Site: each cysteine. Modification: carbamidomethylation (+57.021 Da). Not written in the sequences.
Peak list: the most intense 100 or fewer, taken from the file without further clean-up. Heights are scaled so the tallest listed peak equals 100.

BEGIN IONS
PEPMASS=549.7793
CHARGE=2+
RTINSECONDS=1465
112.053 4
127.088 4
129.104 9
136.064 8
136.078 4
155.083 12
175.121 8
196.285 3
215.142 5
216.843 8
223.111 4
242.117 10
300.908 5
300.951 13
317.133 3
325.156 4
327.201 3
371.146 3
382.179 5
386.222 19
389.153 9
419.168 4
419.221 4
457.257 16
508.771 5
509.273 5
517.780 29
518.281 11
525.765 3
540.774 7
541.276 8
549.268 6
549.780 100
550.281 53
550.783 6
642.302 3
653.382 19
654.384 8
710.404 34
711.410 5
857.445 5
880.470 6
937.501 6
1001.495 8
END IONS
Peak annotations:
| m/z | ion |
|---|---|
| 127.088 | a2 |
| 155.083 | b2 |
| 175.121 | y1 |
| 242.117 | b3 |
| 325.156 | b4-CH4SO |
| 371.146 | b4-H2O |
| 382.179 | b5-CH4SO |
| 386.222 | y3 |
| 389.153 | b4 |
| 457.257 | y4 |
| 517.780 | p-CH4SO 2+ |
| 518.281 | p-CH4SO 2+ isotope |
| 540.774 | p-H2O 2+ |
| 541.276 | p-H2O 2+ isotope |
| 549.780 | p 2+ |
| 550.281 | p 2+ isotope |
| 550.783 | p 2+ 2nd isotope |
| 642.302 | b7 |
| 653.382 | y6 |
| 654.384 | y6 isotope |
| 710.404 | y7 |
| 711.410 | y7 isotope |
| 857.445 | y8 |
| 880.470 | y9-CH4SO |
| 937.501 | y10-CH4SO |
| 1001.495 | y10 |
Possible sequences: {"PGSM(ox)GPVAPNR": "confident"}
Formula: C45H75N15O15S
Monoisotopic mass: 1097.5288 Da
Precursor error: +13.9 ppm
Cleavages seen: 8 of 10
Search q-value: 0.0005
Precursor neutral mass: 1097.544 Da

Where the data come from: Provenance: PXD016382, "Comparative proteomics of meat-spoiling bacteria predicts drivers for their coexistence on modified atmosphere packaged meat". Sample conditions: material: bacterial cells; medium: meat simulation medium; time: exponential growth phase. Cleavage enzyme: trypsin. Instrument: Q Exactive HF-X (fragmentation by HCD).